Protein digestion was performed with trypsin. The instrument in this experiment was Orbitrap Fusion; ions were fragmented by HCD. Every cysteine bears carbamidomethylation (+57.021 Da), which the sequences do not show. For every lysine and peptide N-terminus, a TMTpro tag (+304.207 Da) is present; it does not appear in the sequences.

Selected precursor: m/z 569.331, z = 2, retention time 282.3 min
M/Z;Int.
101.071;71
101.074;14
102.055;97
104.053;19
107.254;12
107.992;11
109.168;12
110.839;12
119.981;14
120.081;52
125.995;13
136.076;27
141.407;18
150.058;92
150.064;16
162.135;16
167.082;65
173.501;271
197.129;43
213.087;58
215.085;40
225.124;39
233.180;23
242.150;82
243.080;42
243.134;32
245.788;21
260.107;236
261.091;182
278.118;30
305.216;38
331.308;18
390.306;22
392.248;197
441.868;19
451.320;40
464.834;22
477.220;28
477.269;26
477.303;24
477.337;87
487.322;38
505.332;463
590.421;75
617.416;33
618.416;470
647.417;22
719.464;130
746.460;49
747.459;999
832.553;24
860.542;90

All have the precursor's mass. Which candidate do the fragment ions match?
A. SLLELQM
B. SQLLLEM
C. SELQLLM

SLLELQM, labeled A. The number of matched b and y ions is 7 for A, 3 for B and 2 for C.

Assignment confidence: secure
Marked peaks: y1 = 150.058, y2 = 278.118, b1 = 392.248, b2 = 505.332, b3 = 618.416, b4 = 747.459, b5 = 860.542, y2-H2O = 260.107, y2-NH3 = 261.091, b2-H2O = 487.322, a2 = 477.337, a3 = 590.421, a4 = 719.464, a5 = 832.553, int(LE-H2O) = 225.124, int(LQ) = 242.150, int(LE) = 243.134, Imm-Q = 101.071, Imm-E = 102.055, Imm-M = 104.053, whole tag = 305.216